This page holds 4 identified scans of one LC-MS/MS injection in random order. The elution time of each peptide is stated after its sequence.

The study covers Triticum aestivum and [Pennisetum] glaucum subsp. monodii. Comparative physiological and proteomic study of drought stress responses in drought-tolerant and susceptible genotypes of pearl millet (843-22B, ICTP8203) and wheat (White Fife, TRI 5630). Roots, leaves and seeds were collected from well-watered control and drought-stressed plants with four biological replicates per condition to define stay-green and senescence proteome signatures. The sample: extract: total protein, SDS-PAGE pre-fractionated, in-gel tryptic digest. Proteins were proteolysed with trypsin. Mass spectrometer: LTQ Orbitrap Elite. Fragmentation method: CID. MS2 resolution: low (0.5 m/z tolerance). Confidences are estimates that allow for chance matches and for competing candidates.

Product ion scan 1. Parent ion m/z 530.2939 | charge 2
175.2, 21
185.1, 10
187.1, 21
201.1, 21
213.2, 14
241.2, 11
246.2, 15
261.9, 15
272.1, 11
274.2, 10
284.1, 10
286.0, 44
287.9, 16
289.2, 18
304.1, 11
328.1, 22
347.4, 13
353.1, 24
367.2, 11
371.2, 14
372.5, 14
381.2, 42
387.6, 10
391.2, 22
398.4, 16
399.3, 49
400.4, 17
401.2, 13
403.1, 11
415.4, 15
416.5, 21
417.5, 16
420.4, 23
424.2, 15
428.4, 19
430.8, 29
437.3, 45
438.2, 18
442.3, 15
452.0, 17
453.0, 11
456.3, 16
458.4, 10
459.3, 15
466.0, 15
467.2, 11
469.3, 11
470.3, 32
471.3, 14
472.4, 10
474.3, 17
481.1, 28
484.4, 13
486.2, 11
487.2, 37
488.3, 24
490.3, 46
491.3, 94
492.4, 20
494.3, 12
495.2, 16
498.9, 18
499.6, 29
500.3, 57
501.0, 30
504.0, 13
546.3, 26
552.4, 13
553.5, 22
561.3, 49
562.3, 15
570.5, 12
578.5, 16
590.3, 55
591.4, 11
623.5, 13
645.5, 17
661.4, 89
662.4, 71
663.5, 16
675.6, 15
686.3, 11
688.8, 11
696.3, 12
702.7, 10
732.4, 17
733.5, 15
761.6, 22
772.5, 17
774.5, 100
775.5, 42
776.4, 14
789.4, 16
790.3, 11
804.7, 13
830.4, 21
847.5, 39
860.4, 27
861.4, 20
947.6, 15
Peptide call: VLDK(+43.01)AVESR (prob. 90%)
Marked peaks:
| m/z | ion |
|---|---|
| 175.2 | y1 |
| 391.2 | y3 |
| 490.3 | y4 |
| 561.3 | y5 |
| 732.4 | y6 |
| 847.5 | y7 |
| 213.2 | b2 |
| 328.1 | b3 |
| 570.5 | b5 |
| 552.4 | b5-H2O |
| 185.1 | a2 |
| 562.3 | y5 M+1 |
Recorded at 55.4 min

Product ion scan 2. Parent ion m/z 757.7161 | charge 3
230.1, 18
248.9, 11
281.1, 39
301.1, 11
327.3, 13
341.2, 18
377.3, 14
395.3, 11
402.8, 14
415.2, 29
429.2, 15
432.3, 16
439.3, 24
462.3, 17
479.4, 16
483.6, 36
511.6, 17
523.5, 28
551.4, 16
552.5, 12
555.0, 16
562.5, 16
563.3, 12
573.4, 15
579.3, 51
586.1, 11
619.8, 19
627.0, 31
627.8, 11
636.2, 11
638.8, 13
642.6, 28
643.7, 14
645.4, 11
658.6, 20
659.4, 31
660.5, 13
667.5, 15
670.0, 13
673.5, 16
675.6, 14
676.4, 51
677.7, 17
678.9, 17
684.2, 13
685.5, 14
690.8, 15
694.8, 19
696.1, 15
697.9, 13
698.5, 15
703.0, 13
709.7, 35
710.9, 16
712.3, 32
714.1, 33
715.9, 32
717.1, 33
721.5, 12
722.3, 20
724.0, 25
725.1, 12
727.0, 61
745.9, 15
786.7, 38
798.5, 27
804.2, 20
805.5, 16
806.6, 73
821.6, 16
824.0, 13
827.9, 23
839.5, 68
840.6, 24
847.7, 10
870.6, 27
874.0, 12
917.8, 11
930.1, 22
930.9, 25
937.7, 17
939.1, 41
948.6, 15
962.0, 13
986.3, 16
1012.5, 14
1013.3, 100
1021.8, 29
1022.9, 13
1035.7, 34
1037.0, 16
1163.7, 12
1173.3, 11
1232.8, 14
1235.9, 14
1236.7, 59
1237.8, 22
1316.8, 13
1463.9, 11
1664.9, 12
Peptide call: NFGLFFPNK(+43.01)QPVYPTTFPN (prob. 85%)
Marked peaks:
| m/z | ion |
|---|---|
| 230.1 | y2 |
| 377.3 | y3 |
| 676.4 | y6 |
| 839.5 | y7 |
| 1035.7 | y9 |
| 1163.7 | y10 |
| 432.3 | b4 |
| 937.7 | b8 |
| 555.0 | b9^2+ |
| 1236.7 | b10 |
| 667.5 | b11^2+ |
| 717.1 | b12^2+ |
| 798.5 | b13^2+ |
| 1021.8 | b17^2+ |
| 415.2 | b4-NH3 |
| 805.5 | b7-H2O |
| 939.1 | b16-H2O^2+ |
| 579.3 | y5 or b5 |
| 840.6 | y7 M+1 |
| 1237.8 | b10 M+1 |
Recorded at 112.8 min

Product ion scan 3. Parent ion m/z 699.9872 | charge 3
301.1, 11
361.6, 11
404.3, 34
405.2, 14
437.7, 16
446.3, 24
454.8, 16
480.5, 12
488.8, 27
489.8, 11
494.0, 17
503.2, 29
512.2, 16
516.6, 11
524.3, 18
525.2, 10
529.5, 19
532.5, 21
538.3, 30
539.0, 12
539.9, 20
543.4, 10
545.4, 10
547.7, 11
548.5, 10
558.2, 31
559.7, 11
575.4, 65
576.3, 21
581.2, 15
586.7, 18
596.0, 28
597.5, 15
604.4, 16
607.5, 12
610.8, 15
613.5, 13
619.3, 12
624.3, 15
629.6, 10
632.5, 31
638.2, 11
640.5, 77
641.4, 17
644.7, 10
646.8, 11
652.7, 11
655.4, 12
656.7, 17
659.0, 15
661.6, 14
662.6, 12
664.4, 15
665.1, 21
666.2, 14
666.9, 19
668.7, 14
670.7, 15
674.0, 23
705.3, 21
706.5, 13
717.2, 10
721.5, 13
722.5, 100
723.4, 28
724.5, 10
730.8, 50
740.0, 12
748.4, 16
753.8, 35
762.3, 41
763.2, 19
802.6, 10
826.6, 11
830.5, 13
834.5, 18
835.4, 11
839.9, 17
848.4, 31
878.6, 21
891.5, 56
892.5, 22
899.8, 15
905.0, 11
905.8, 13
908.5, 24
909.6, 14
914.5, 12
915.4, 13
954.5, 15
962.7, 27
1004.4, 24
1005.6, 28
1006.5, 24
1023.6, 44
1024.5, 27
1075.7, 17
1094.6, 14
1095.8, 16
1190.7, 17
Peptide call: YHM(+15.99)ESGLGLADWFK(+43.01)NDR (prob. 90%)
Marked peaks:
| m/z | ion |
|---|---|
| 404.3 | y3 |
| 575.4 | y4 |
| 722.5 | y5 |
| 908.5 | y6 |
| 1023.6 | y7 |
| 1094.6 | y8 |
| 604.4 | y9^2+ |
| 899.8 | y15^2+ |
| 664.4 | b5 |
| 834.5 | b7 |
| 891.5 | b8 |
| 446.3 | b8^2+ |
| 1075.7 | b10 |
| 538.3 | b10^2+ |
| 762.3 | b13^2+ |
| 848.4 | b14^2+ |
| 905.0 | b15^2+ |
| 962.7 | b16^2+ |
| 1005.6 | y7-H2O |
| 1190.7 | b11 or y9-NH3 |
| 576.3 | y4 M+1 |
| 723.4 | y5 M+1 |
| 835.4 | b7 M+1 |
| 892.5 | b8 M+1 |
| 909.6 | y6 M+1 |
| 1024.5 | y7 M+1 |
Recorded at 88.6 min

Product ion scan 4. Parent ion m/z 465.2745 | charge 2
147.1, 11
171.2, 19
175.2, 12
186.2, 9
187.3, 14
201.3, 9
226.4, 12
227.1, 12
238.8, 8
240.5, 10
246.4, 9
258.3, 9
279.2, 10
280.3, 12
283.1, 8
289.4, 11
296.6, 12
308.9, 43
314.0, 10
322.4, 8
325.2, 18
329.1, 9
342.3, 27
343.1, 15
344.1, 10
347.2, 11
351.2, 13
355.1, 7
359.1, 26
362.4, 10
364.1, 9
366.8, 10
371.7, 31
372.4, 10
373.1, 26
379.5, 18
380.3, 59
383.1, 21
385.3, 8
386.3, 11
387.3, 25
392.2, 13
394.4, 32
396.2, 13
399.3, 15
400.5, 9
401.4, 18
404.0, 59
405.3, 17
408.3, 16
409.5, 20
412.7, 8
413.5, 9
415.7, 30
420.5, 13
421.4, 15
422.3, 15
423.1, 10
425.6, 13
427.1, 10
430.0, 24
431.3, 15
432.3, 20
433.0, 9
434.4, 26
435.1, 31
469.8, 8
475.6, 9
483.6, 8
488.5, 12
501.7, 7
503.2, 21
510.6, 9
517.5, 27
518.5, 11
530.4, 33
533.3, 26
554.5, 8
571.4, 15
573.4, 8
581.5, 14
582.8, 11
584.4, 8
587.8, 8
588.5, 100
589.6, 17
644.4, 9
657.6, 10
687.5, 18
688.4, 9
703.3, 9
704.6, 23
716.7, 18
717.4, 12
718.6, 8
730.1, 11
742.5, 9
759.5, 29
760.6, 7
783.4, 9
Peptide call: VAK(+43.01)AIQEK (prob. 90%)
Marked peaks:
| m/z | ion |
|---|---|
| 588.5 | y5 |
| 759.5 | y6 |
| 380.3 | y6^2+ |
| 415.7 | y7^2+ |
| 171.2 | b2 |
| 342.3 | b3 |
| 783.4 | b7 |
| 386.3 | y3-H2O |
| 325.2 | b3-NH3 |
| 385.3 | a4 |
| 589.6 | y5 M+1 |
| 760.6 | y6 M+1 |
Recorded at 44.3 min